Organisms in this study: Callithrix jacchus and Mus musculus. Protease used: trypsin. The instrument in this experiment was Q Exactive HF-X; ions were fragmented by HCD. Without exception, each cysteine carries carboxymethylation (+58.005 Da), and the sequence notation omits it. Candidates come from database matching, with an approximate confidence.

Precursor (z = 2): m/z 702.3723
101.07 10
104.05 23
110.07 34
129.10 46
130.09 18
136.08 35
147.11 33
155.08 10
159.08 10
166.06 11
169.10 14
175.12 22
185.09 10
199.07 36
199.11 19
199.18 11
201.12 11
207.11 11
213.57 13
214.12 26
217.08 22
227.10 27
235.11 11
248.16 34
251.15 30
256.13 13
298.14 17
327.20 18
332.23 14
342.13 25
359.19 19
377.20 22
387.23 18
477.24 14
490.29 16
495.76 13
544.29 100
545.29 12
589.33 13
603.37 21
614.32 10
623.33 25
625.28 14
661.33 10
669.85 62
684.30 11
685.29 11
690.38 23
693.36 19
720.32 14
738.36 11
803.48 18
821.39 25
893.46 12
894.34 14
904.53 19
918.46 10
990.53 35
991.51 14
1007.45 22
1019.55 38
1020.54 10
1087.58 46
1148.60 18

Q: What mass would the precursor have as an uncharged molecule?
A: 1402.730 Da, calculated as (m/z − 1.00728) × 2.

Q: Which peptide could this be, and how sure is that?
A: TGPEDTTVLIETK, 90%

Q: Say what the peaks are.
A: 129.10 y1-H2O | 1019.55 y9 | 248.16 y2 | 147.11 y1 | 342.13 int. PED | 623.33 y11 2+ | 377.20 y3 | 603.37 y5 | 693.36 prec-H2O 2+ | 359.19 y3-H2O | 904.53 y8 | 1148.60 y10 | 803.48 y7 | 130.09 y1-NH3 | 490.29 y4 | 256.13 b3 | 684.30 b7-H2O | 159.08 b2 | 614.32 y11-H2O 2+